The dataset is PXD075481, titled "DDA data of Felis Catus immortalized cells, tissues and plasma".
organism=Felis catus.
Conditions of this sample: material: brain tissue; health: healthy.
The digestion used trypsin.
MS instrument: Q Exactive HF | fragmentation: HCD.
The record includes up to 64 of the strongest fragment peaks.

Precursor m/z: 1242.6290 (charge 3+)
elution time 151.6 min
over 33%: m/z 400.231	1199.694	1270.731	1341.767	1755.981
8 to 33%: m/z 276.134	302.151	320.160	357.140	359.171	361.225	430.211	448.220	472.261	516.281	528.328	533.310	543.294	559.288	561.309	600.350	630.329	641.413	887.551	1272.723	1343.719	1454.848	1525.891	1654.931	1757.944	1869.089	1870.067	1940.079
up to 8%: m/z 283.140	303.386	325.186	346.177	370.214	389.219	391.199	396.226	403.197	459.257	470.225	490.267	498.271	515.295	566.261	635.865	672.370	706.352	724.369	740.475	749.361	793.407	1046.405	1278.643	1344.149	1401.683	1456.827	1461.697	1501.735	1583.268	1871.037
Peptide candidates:
#1 ATFAGLYSLDMGEEGDQ[Deamidated]AITEALAAPSQFVLKPQR	moderate
Observed mass: 3724.865 Da
Fragment annotation: int(QF) (276.134) | b3-H2O (302.151) | b3 (320.160) | int(FAGL) (389.219) | b4 (391.199) | y3 (400.231) | b5-H2O (430.211) | b5 (448.220) | y4 (528.328) | a6 (533.310) | b6-H2O (543.294) | int(PSQFV) (559.288) | b6 (561.309) | y10(2+) (600.350) | y11(2+) (635.865) | y5 (641.413) | int(PSQFVL) (672.370) | b7-H2O (706.352) | b7 (724.369) | y6 (740.475) | y7 (887.551) | y10 (1199.694) | y11 (1270.731) | y24(2+) (1278.643) | y12 (1341.767) | y26(2+) (1401.683) | y13 (1454.848) | y28(2+) (1501.735) | y14 (1525.891) | y29(2+) (1583.268) | y15 (1654.931) | y16 (1755.981) | y17 (1869.089) | y18 (1940.079)